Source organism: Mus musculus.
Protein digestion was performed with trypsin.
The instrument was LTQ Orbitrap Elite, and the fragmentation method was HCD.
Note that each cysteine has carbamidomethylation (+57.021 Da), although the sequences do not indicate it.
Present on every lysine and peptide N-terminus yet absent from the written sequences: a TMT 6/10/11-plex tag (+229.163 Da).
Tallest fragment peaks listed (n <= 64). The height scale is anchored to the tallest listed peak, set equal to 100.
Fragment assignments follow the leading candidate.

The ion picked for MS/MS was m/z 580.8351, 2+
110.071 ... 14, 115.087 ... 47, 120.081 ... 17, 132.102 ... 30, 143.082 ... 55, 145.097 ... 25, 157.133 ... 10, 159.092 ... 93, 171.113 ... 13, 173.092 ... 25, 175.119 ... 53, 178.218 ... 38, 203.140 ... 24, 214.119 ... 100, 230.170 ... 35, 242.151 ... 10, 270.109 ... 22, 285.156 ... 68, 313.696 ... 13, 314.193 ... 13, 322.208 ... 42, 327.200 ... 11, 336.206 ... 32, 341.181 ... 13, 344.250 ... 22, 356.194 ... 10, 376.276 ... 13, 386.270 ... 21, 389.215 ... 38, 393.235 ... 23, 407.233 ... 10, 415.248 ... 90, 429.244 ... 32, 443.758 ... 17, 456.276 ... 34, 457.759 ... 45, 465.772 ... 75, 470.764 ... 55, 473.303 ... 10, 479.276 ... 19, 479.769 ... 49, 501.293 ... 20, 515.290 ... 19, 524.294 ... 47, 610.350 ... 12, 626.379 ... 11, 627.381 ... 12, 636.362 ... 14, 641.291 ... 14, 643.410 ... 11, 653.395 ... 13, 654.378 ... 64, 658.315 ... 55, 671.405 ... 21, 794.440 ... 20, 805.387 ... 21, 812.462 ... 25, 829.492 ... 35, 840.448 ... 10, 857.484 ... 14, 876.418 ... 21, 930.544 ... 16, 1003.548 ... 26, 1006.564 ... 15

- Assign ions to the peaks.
  159.09,immonium W
654.38,b4-NH3
470.76,b6-H2O++
479.77,b6++
829.49,a5
230.17,tag ion
456.28,b2-NH3
336.21,b4++
429.24,b5++
132.10,y1
203.14,y2
671.41,b4
386.27,b1
515.29,b7++
857.48,b5
653.40,b4-H2O
643.41,a4
327.20,b4-H2O++
473.30,b2
840.45,b5-NH3

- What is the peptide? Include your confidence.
  * RSPTWTAL: 98%

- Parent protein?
  Sodium/potassium-transporting ATPase subunit alpha-2 (Atp1a2, Q6PIE5), residues 412 to 419.

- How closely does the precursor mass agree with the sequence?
  The mass error is +0.3 ppm, as the calculated m/z is 580.8349.

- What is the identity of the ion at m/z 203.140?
  m/z 203.140 is identified as y2, representing the last 2 residues (AL), charge 1+.

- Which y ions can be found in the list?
  y1 and y2.